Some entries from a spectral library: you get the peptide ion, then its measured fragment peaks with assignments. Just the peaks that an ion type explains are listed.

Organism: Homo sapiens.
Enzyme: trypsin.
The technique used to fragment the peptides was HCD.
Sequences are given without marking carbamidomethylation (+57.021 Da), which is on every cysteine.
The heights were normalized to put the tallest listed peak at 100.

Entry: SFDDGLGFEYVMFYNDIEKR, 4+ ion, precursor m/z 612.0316
120.081 100 Imm-F
136.076 82 Imm-Y
175.119 16 y1
177.102 22 GF-CO internal
203.121 15 VM-CO internal
205.097 14 GF internal
207.113 57 a2
231.061 10 DD internal
231.116 10 VM internal
235.107 12 b2
235.144 31 YV-CO internal
249.123 6 FE-CO internal
251.121 34 MF-CO internal
263.138 20 YV internal
265.118 10 EY-CO internal
277.118 11 FE internal
279.116 15 MF internal
283.144 15 FY-CO internal
288.082 17 DDG internal
293.113 11 EY internal
303.213 29 y2
311.139 5 FY internal
334.139 9 GFE internal
350.133 6 b3
374.171 10 EYV-H2O internal
387.708 6 y6^2+
392.182 7 EYV internal
394.180 5 YVM internal
432.256 12 y3
440.180 5 FEY internal
469.241 27 y7^2+
497.202 5 GFEY internal
504.171 12 b5-H2O
522.183 10 b5
542.774 52 y8^2+
545.340 23 y4
608.294 68 y9^2+
617.255 7 b6-H2O
635.267 6 b6
657.828 26 y10^2+
660.367 18 y5
674.277 15 b7-H2O
692.288 12 b7
739.360 21 y11^2+
757.384 9 y6-NH3
774.409 50 y6
794.875 6 y12-H2O^2+
803.881 9 y12^2+
804.383 9 y12^2+ isotope
821.345 6 b8-H2O
839.356 6 b8
905.927 6 y14^2+
906.426 8 y14^2+ isotope
920.446 8 y7-NH3
937.472 68 y7
950.386 6 b9-H2O
968.398 9 b9
1084.541 49 y8
1215.582 33 y9
1314.652 5 y10
Conf.: 0.99

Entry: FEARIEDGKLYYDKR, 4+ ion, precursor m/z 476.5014
120.082 100 Imm-F
136.077 17 Imm-Y
175.120 25 y1
186.125 8 GK internal
228.147 3 AR internal
249.125 32 a2
249.161 9 LY-CO internal
277.120 8 b2
277.157 4 LY internal
285.204 2 y2-H2O
286.188 3 y2-NH3
303.216 95 y2
348.197 3 y8^3+
357.191 3 EAR internal
372.689 5 y5^2+
418.241 10 y3
429.232 6 y6^2+
442.167 3 YYD internal
470.276 7 EARI internal
504.262 2 b4
521.792 8 y8^2+
542.962 10 y13^3+
543.295 14 y13^3+ isotope
581.308 24 y4
585.976 8 y14^3+
744.372 38 y5
857.456 17 y6
861.421 4 b7
Conf.: 0.99

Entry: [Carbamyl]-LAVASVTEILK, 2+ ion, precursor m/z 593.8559
129.102 48 a1
130.086 3 y1-NH3
143.118 10 AV-CO internal
147.113 9 y1
157.097 62 b1
171.113 7 AV internal
200.139 4 a2
228.134 100 b2
231.098 8 TE internal
240.134 4 VAS-H2O internal
258.145 3 VAS internal
260.197 14 y2
270.144 4 SVT-H2O internal
288.155 3 SVT internal
299.208 6 a3
312.155 3 VTE-H2O internal
327.203 25 b3
329.182 3 AVAS internal
330.166 3 VTE internal
344.182 11 TEI internal
359.192 4 ASVT internal
373.281 11 y3
398.240 4 b4
417.198 12 SVTE internal
467.261 4 b5-H2O
502.324 9 y4
603.371 17 y5
702.437 7 y6
789.472 26 y7
842.504 4 y8-H2O
860.509 40 y8
959.578 14 y9
1030.616 8 y10
Conf.: 0.99

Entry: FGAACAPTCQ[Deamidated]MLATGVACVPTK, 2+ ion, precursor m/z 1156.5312
120.080 9 Imm-F
129.102 9 y1-H2O
133.043 9 Imm-C(cam)
147.112 14 y1
171.112 7 VA internal
199.108 10 PT internal
200.101 6 GAA internal
205.096 12 b2
232.074 11 AC internal
248.160 10 y2
276.133 34 b3
303.111 7 AAC internal
319.175 13 a4
327.202 8 y3-H2O
345.212 100 y3
347.171 22 b4
359.137 5 PTC internal
444.279 12 y4
507.200 9 b5
550.241 9 a6
578.237 15 b6
604.314 10 y5
675.348 19 y6
732.301 5 PTCQ[Deamidated]ML internal
831.438 18 y8
867.913 8 y16^2+
903.431 5 y17^2+
932.481 20 y9
1003.519 23 y10
1116.606 13 y11
1247.650 10 y12
1376.690 7 y13
1536.713 5 y14
1734.823 52 y16
1805.858 8 y17
Conf.: 0.99

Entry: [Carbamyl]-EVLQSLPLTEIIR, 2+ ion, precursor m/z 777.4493
145.060 5 a1
173.055 38 b1
175.118 12 y1
185.163 3 VL-CO internal
198.086 4 QS-H2O internal
201.122 3 SL internal
211.142 3 LP internal
213.158 3 VL internal
216.096 3 QS internal
242.149 7 LQ internal
244.127 6 a2
271.175 3 y2-NH3
272.122 55 b2
311.170 9 LQS-H2O internal
329.180 5 LQS internal
385.206 16 b3
401.284 6 y3
421.258 4 y7^2+
441.233 5 PLTE internal
530.331 3 y4
554.316 5 PLTEI internal
576.338 3 y10-H2O^2+
582.284 5 b5-H2O
600.296 3 b5
631.378 3 y5
667.401 4 PLTEII internal
695.372 3 b6-H2O
713.383 3 b6
744.464 2 y6
823.502 2 y7-H2O
824.490 5 y7-NH3
841.509 100 y7
954.592 16 y8
1023.620 4 y9-H2O
1041.625 40 y9
1151.667 7 y10-H2O
1169.682 25 y10
Conf.: 0.99